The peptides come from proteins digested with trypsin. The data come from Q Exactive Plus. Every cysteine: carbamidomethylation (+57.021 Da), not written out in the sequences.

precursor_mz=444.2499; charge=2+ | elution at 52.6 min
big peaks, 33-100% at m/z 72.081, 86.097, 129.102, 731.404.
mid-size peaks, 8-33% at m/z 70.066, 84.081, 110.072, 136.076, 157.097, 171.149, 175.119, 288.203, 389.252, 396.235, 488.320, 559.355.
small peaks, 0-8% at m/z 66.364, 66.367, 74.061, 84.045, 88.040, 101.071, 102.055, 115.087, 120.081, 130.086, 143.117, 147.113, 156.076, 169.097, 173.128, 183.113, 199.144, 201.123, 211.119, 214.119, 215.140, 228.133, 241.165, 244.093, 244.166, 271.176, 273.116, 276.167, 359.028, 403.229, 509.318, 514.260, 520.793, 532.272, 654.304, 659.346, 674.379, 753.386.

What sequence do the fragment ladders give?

The neutral mass is 886.485 Da for the 2+ precursor at m/z 444.2499.

y ladder, read from the C-terminal end, beginning with water plus a proton (19.018):
y1 175.119: +156.101 = R
y2 276.167: +101.048 = T
y3 389.252: +113.085 = L/I
y4 488.320: +99.068 = V
y5 559.355: +71.035 = A
y6 674.379: +115.024 = D
y7 731.404: +57.025 = G
The last y ion falls 156.09 short of MH+, which corresponds to maybe R, or G + V; order not shown

Stepping through the b ions from the N-terminus, beginning from a proton (1.007):
b? 157.097: +156.090 = maybe R, or G + V; order not shown
b? 214.119: +57.022 = G

From these steps alone: <gap 156.090>GDAVLTR. L = Leu or Ile.

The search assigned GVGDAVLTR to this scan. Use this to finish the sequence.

GV weighs 156.090, for the gap of 156.090.
Total: 886.487 Da calculated, 886.485 Da from the precursor.

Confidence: 99%
Identified fragments:
- 129.10: a2
- 72.08: V immonium
- 731.40: y7
- 86.10: L/I immonium
- 157.10: b2
- 559.36: y5
- 175.12: y1
- 389.25: y3
- 488.32: y4
- 674.38: y6
- 276.17: y2
- 74.06: T immonium
- 271.18: y5-H2O²⁺
- 244.09: int(GDA)
- 88.04: D immonium
- 215.14: int(LT)
- 214.12: b3